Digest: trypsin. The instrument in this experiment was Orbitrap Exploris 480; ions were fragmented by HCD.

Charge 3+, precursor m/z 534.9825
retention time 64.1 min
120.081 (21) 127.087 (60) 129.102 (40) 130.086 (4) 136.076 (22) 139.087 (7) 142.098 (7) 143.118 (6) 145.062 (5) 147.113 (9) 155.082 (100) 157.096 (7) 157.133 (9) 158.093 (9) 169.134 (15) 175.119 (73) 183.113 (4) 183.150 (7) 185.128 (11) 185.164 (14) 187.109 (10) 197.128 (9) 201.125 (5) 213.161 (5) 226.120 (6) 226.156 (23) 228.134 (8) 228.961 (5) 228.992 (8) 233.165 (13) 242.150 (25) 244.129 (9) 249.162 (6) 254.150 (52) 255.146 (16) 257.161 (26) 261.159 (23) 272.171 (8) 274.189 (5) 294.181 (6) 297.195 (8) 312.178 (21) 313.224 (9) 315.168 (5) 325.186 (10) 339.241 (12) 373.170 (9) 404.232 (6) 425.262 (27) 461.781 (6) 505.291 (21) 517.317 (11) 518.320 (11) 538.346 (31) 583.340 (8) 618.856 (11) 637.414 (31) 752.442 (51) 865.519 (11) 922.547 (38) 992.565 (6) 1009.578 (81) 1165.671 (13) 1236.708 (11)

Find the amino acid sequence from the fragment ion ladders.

A precursor at m/z 534.9825 with charge 3+ means a neutral mass of 1601.926 Da.

Reading from the C-terminal end, the y series starts at water plus a proton (19.018):
y1 175.119: +156.101 = R
y2 312.178: +137.059 = H
y3 425.262: +113.084 = L/I
y4 538.346: +113.084 = L/I
y5 637.414: +99.068 = V
y6 752.442: +115.028 = D
y7 865.519: +113.077 = L/I
y8 922.547: +57.028 = G
y9 1009.578: +87.031 = S
y ion 1165.671: +156.093 = a mass that would fit R, or G + V
y ion 1236.708: +71.037 = A
Interval from the last y ion to the full peptide (MH+): 366.22 = a gap (residues unknown)

For the b series, read from the N-terminus and start from a proton (1.007):
b2 155.082: +154.075 = a mass that would fit G + P
b3 254.150: +99.068 = V

b 254.150 plus y 1236.708 differs from the neutral mass plus two protons by 113.08 = L/I

These steps get as far as [154.075]VLA[156.093]SGLDVLLHR, leaving the gaps open. Read L as L or I.

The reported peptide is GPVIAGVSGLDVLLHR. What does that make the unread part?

154.075 = GP (calculated 154.074)
156.093 = GV (calculated 156.090)
Calculated mass 1601.925 Da; observed 1601.926 Da.

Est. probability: 99%
What each peak is:
y1 175.119
y2 312.178
y3 425.262
y4 538.346
y5 637.414
y6 752.442
y7 865.519
y8 922.547
y8++ 461.781
y9 1009.578
y9++ 505.291
y11 1165.671
y11++ 583.340
y12 1236.708
y12++ 618.856
b2 155.082
b3 254.150
y1-NH3 158.093
a2 127.087
a3 226.156
GV-CO internal 129.102
SG internal 145.062
GV internal 157.096
IA-CO internal 157.133
PV-CO internal 169.134
IA internal 185.128
VI-CO internal 185.164
VS internal 187.109
PV internal 197.128
VI internal 213.161
GVS-H2O internal 226.120
AGV internal 228.134
IAG internal 242.150
GVS internal 244.129
AGVS internal 315.168
SGLD internal 373.170